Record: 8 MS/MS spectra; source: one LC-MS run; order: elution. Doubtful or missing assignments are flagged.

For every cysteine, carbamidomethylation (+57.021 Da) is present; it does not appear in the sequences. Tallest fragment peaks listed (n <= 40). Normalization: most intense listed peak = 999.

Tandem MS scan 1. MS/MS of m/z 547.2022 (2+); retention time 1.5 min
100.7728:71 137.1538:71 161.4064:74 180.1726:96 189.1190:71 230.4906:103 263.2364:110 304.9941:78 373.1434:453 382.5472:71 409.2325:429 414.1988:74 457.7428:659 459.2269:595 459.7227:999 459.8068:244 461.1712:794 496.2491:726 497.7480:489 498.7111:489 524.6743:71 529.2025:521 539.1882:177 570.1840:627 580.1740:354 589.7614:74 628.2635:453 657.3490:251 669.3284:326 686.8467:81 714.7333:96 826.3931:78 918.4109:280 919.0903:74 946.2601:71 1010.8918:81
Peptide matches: unknown

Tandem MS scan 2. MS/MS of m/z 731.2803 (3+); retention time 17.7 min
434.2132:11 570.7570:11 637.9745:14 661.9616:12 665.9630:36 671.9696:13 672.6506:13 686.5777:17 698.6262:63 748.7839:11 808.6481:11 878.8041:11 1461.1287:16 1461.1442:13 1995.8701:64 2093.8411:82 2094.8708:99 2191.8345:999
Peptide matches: unknown

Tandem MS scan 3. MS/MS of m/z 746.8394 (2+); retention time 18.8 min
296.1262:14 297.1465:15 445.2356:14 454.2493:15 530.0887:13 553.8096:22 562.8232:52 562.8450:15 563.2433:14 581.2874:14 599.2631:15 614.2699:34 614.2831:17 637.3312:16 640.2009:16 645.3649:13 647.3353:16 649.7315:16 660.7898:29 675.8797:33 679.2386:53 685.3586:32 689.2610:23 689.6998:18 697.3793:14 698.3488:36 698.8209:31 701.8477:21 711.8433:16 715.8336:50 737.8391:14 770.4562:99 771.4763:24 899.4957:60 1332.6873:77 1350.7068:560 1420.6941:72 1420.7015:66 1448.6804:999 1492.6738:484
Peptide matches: unidentified

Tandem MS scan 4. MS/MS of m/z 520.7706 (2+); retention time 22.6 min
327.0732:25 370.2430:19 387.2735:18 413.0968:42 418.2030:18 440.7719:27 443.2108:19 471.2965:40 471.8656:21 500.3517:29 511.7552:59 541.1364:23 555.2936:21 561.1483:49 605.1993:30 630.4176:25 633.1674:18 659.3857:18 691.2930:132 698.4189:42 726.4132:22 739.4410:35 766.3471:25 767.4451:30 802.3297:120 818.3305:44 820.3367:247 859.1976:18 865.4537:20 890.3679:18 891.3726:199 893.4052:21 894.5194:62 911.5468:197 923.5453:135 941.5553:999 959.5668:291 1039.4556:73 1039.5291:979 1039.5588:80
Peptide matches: unassigned

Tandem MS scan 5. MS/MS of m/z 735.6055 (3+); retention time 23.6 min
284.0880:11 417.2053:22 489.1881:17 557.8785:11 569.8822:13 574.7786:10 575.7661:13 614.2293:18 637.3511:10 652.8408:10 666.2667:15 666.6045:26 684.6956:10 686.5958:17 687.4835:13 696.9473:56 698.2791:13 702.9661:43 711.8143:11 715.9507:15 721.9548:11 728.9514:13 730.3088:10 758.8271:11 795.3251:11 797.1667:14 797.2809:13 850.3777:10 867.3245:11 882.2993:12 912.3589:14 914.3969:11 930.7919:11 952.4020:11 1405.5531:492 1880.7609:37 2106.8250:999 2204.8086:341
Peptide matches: unidentified

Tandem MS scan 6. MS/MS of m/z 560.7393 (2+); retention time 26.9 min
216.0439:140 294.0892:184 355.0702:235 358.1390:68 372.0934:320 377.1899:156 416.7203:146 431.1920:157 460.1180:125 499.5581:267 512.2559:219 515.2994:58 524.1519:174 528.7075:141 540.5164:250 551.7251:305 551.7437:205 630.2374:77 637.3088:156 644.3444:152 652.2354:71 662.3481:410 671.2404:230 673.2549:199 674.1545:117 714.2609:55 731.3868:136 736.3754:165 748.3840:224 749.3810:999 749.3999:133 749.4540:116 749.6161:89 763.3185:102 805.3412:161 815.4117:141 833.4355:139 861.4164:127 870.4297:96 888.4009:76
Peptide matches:
1. Y(ph)QSTLWDK (0.40)
Labelled peaks: {"y5": 662.3481, "y6 +S": 749.3810, "b2 +Y(ph)Q": 372.0934, "b5 +STL": 673.2549, "y3-NH3": 431.1920, "y5-H2O": 644.3444, "y6-H2O": 731.3868, "b2-NH3": 355.0702, "a1": 216.0439, "precursor-H2O++": 551.7251}

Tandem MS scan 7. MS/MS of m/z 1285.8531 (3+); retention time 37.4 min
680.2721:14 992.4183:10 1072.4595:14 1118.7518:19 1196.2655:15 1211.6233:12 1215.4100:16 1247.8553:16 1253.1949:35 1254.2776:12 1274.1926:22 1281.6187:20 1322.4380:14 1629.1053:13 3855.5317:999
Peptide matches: unknown

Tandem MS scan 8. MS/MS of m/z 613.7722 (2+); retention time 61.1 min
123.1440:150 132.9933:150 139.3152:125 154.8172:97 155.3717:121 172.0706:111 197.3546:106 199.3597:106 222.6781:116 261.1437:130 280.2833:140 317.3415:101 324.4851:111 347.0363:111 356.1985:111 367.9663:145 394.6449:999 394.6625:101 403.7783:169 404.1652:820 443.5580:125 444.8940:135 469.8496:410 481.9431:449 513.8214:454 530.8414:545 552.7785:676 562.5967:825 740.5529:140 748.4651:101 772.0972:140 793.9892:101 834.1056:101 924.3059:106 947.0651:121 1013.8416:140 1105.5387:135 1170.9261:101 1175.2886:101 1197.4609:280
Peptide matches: unidentified

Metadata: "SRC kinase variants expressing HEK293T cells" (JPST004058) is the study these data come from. The sample originates from Homo sapiens. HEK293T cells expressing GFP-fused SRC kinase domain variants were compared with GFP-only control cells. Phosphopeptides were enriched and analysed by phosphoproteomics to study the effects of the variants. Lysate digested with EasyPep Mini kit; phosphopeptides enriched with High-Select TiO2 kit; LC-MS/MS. Conditions of this sample: strain: HEK293T; material: cell lysate; extract: TiO2 phosphopeptide enrichment. The proteins had been digested by trypsin.